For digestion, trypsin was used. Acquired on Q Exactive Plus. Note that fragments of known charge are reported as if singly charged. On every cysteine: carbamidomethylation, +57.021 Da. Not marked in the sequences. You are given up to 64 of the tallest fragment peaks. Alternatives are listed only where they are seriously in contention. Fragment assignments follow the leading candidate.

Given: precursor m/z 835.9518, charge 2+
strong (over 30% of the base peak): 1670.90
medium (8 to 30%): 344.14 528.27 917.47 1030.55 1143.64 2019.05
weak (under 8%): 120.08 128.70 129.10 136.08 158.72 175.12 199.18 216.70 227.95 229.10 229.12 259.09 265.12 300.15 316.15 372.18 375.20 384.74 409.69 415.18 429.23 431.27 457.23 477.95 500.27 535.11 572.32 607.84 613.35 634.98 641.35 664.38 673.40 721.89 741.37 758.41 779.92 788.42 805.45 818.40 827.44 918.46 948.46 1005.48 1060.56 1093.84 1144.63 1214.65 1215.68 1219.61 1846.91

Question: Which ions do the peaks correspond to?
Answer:
ion	m/z
y1+	175.12
y3+	431.27
y5+	673.40
y6+	788.42
y7+	917.47
y8+	1030.55
y9+	1143.64
y9++	572.32
y10++	607.84
y11++	664.38
y12++	721.89
b2+	229.12
b3+	344.14
b4+	457.23
b5+	528.27
b6+	641.35
a3+	316.15
a4+	429.23
a5+	500.27
a6+	613.35
precursor-NH3++	827.44
precursor+	1670.90
internal DLA	300.15
internal DDLA	415.18

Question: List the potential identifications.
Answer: LDDLALLEDLEKQR
Assignment confidence: almost certain